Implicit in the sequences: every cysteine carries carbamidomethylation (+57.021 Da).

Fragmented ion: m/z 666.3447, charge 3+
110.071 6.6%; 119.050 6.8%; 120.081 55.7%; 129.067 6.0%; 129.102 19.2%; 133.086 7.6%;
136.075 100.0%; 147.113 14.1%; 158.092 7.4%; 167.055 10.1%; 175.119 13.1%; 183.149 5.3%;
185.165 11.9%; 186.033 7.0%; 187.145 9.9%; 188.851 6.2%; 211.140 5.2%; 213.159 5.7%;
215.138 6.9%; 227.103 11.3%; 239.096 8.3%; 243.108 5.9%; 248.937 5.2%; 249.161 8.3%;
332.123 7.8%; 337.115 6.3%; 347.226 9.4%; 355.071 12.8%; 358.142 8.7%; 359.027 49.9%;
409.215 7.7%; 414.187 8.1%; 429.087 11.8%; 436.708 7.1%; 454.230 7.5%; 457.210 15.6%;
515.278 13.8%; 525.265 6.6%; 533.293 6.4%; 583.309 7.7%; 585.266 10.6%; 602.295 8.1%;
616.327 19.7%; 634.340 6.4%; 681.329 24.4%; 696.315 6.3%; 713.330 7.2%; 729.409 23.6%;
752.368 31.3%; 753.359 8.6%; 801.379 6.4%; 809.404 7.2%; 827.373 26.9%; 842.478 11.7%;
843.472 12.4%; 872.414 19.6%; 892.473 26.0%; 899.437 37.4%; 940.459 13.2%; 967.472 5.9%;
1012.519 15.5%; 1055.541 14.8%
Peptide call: LVM(+15.99)TPENALLFANSAAYR (confidence 99%)
Theoretical neutral mass: 1996.0088 Da
Explained intensity: 39%
Bond coverage: 9 of 17
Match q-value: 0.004
Neutral mass: 1996.012 Da
Marked peaks: y1 = 175.119; y3 = 409.215; y6 = 681.329; y7 = 752.368; y8 = 899.437; y9 = 1012.519; b2 = 213.159; b7 = 801.379; b8 = 872.414; y1-NH3 = 158.092; a2 = 185.165; internal PENAL = 525.265; imm. F = 120.081; imm. Y = 136.075

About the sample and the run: Enzyme: trypsin. Mass spectrometer: Q Exactive. Fragmentation method: HCD.